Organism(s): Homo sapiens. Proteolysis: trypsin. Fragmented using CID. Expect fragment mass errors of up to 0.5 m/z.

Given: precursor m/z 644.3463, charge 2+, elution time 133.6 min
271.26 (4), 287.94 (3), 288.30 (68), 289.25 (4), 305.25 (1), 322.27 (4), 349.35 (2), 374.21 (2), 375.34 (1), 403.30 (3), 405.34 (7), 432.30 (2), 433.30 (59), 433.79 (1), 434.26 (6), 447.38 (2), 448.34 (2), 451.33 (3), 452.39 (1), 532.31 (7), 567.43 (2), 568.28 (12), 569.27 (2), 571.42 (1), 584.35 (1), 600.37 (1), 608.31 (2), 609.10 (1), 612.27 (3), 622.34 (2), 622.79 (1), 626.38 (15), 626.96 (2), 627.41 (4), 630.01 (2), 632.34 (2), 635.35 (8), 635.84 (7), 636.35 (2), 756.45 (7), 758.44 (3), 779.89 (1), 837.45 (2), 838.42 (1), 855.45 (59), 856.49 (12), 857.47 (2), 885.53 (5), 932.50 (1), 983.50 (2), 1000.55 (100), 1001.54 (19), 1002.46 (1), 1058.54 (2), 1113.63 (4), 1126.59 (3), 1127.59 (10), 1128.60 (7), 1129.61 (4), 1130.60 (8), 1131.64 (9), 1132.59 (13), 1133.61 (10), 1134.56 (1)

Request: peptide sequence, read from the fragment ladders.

For the precursor at m/z 644.3463 in charge state 2+, the neutral mass is 1286.678 Da.

The y-ion series, read from the C-terminus, with a start of 19.018 (water plus a proton):
y2 288.30: +269.28 = a gap, perhaps L/I + R
y3 403.30: +115.00 = D
y4 532.31: +129.01 = E
y6 758.44: +226.13 = a gap, perhaps E + P, or L/I + L/I
y7 855.45: +97.01 = P
From: last y ion; to: whole peptide (MH+); difference: 432.24 = Q with the terminal +304.21

Series: b; read from: N-terminus; start: a proton (1.007):
b1 433.30: +432.29 = Q with the terminal +304.21
b3 627.41: +194.11 = a gap, perhaps G + H, or P + P
b4 756.45: +129.04 = E
b5 885.53: +129.08 = E
b6 1000.55: +115.02 = D
b7 1113.63: +113.08 = L/I
Remaining mass between the last b ion and MH+ - H2O: 156.04 = R

b 627.41 plus y 758.44 differs from the neutral mass plus two protons by 97.16 = P

[TMTpro]-QPPEEDLR, calculated mass 1286.679 Da, is the peptide that was matched. The masses do not tell L from I, so that choice is not read from the ladders.

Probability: 99%
Interpreted peaks: [(1000.55, "b6"), (288.30, "y2"), (855.45, "y7"), (433.30, "b1"), (1001.54, "b6 isotope"), (856.49, "y7 isotope"), (635.35, "parent-H2O²⁺"), (532.31, "y4"), (405.34, "a1"), (756.45, "b4"), (885.53, "b5"), (627.41, "b3"), (1113.63, "b7"), (271.26, "y2-NH3"), (403.30, "y3"), (758.44, "y6"), (983.50, "b6-NH3")]